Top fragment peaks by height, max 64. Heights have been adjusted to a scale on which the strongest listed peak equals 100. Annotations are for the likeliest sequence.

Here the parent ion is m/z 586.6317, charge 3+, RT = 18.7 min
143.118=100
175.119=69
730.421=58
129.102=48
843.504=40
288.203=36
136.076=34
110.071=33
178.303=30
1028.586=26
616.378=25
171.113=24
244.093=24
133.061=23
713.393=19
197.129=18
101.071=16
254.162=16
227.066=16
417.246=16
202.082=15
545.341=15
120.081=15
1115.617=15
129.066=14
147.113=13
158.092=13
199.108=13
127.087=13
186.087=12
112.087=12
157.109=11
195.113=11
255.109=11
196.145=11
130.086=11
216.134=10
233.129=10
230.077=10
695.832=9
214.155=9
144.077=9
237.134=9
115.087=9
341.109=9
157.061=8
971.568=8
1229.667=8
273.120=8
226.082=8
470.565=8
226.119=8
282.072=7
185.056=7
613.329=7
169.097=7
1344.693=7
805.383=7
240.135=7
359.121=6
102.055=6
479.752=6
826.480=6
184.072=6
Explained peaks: 143.118 a2, 175.119 y1, 730.421 y6, 843.504 y7, 288.203 y2, 1028.586 y9, 616.378 y5, 171.113 b2, 244.093 int. DQ, 713.393 y6-NH3, 101.071 immonium Q, 417.246 y3, 202.082 int. NS, 545.341 y4, 1115.617 y10, 158.092 y1-NH3, 186.087 int. GQ, 112.087 immonium R-NH3, 157.109 y1-H2O, 255.109 int. SGQ-H2O, 230.077 int. DN, 971.568 y8, 1229.667 y11, 273.120 int. SGQ, 1344.693 y12, 359.121 int. DQD, 102.055 immonium E, 826.480 y7-NH3, 184.072 int. NS-H2O
Peptide matches:
  AVDQDNSGQINAKELR [0.99]
Molecular formula: C71H120N24O28 | Error: +1.6 ppm | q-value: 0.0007 | Protein: EF-hand domain-containing protein (O3P69_013043, A0AAW0TUB6) | Residues: 128-143 | Species: Scylla paramamosain | Precursor neutral mass: 1756.873 Da

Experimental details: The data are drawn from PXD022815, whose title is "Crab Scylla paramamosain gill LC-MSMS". The sample analysed here came from Scylla paramamosain. Digestion: trypsin. Spectra were acquired by HCD fragmentation; the instrument was Orbitrap Fusion Lumos.